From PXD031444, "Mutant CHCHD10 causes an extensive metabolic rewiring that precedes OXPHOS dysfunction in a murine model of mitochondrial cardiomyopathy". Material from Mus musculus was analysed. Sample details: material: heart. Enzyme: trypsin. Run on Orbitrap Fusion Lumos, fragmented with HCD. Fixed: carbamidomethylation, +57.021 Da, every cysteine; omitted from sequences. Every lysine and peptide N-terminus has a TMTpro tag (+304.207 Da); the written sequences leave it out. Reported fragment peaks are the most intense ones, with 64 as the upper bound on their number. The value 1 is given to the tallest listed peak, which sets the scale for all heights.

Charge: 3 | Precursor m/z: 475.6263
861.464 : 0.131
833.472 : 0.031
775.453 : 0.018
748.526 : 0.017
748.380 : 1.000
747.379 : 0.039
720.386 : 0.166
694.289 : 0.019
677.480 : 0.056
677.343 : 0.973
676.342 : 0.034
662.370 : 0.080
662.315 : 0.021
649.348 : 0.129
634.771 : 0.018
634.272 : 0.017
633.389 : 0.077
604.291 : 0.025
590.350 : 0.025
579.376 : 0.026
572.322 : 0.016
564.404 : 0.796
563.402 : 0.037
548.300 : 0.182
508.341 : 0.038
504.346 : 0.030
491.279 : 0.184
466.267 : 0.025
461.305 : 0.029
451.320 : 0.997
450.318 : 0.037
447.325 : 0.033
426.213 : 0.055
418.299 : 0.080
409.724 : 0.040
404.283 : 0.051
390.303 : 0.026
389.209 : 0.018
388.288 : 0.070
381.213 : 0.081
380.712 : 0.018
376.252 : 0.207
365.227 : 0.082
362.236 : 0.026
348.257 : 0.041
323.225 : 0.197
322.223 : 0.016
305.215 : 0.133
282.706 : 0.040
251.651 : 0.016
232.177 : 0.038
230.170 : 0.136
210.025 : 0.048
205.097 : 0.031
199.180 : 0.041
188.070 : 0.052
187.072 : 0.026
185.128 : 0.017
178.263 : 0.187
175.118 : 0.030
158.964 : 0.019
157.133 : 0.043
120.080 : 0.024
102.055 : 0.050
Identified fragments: 451.320 -> y1 +K; 564.404 -> y2 +L; 282.706 -> y2 2+; 748.526 -> y4 +AI; 376.252 -> b1 +A; 491.279 -> b2 +D; 548.300 -> b3 +G; 677.343 -> b4 +E; 748.380 -> b5 +A; 861.464 -> b6 +I; 348.257 -> a1; 649.348 -> a4; 720.386 -> a5; 833.472 -> a6; 157.133 -> internal-AI-CO; 185.128 -> internal-AI; 187.072 -> internal-GE; 102.055 -> immonium E; 305.215 -> whole tag
Assignment: ADGEAILK 99%
PTMs: only the fixed ones
Molecular formula: C51[13C]14H111N11[15N]4O19
Calculated monoisotopic mass: 1423.8532 Da
Bonds covered: 7 of 7
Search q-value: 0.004
Organism: Mus musculus
Neutral mass: 1423.857 Da